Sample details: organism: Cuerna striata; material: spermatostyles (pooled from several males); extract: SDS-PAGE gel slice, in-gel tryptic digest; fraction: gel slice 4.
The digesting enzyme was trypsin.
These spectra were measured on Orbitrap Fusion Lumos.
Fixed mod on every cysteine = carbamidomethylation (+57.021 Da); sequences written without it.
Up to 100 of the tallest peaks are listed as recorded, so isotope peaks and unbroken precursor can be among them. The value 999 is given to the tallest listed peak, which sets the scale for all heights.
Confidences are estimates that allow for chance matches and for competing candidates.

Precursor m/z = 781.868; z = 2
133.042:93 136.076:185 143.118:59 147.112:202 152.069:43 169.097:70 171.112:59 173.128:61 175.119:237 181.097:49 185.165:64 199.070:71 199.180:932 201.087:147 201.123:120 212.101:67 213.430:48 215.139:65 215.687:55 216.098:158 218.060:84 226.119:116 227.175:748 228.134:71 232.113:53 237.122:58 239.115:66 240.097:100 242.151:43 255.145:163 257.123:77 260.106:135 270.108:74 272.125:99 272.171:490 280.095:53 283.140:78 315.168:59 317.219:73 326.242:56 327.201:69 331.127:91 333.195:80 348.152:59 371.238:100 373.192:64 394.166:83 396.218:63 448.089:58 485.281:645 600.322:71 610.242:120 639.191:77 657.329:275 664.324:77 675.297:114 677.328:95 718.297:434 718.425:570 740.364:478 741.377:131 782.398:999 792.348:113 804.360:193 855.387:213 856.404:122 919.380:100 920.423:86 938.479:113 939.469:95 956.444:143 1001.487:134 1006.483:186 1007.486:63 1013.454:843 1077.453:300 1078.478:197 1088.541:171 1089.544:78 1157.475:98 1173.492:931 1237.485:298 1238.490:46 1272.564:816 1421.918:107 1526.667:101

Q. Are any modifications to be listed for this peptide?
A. Yes, this peptide carries oxidation on M8.

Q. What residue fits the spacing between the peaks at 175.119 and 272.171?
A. A difference of 97.052 is observed; it matches proline (P), residue mass 97.053.

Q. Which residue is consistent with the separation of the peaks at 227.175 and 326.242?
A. Gap of 99.067 observed, consistent with residue mass 99.068 for valine (V).

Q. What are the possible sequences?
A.
1. LIVCGTDM[+15.9949]GDNVPR (confidence 99%)

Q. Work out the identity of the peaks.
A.
199.18: a_2
1173.49: y_11-CH4SO
1013.45: y_10-CH4SO
1272.56: y_12-CH4SO
227.18: b_2
485.28: y_4
272.17: y_2
740.36: y_7-CH4SO
1077.45: y_10
1237.49: y_11
657.33: y_6
175.12: y_1
855.39: y_8-CH4SO
804.36: y_7
255.15: y_2-NH3
956.44: y_9-CH4SO
610.24: y_11-H2O 2+
919.38: y_8
371.24: y_3
133.04: Imm-C(cam)
394.17: y_7-NH3 2+
326.24: b_3
1238.49: y_11 iso1

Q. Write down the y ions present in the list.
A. y1, y2, y3, y4, y6, y7, y8, y10 and y11.